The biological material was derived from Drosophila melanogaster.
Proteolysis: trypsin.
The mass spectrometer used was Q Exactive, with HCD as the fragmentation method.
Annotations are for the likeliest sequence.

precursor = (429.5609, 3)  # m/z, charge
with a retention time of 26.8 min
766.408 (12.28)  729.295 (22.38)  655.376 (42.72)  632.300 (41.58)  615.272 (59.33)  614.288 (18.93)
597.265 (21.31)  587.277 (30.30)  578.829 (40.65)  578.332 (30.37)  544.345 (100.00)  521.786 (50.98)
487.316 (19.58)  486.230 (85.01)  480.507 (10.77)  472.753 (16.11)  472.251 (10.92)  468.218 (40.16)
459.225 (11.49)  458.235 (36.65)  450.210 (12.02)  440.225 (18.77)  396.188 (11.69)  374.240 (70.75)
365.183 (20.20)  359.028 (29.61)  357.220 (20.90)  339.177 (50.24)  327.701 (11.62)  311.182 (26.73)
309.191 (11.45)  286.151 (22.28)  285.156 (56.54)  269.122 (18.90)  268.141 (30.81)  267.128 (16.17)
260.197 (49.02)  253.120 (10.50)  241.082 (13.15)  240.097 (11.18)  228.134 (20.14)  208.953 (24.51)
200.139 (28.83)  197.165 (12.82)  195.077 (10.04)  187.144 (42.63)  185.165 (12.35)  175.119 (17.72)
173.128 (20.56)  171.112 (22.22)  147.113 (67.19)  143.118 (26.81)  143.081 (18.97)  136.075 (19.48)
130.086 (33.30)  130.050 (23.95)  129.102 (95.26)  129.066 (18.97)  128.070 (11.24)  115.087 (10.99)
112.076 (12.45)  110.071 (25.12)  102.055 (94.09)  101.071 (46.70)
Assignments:
147.113	y1 +K
260.197	y2 +L
374.240	y3 +N
544.345	y5 +GI
286.151	b2 +ER
486.230	b4 +AE
615.272	b5 +E
129.102	y1-H2O
130.086	y1-NH3
655.376	y6-NH3
268.141	b2-H2O
269.122	b2-NH3
339.177	b3-H2O
468.218	b4-H2O
597.265	b5-H2O
102.055	a1
458.235	a4
587.277	a5
143.118	int. GI-CO
171.112	int. GI
200.139	int. IN-CO
228.134	int. IN
285.156	int. GIN
101.071	imm(Q)
Interpretation: ERAEEQGINLK
Match confidence: almost certain
PTMs: none; Elemental formula: C53H91N17O20; Precursor error: -1.4 ppm; Backbone bonds with an ion: 7 of 10; Protein match: DNA topoisomerase 2 (Top2, P15348); Position in protein: 1183-1193; Protein's organism: Drosophila melanogaster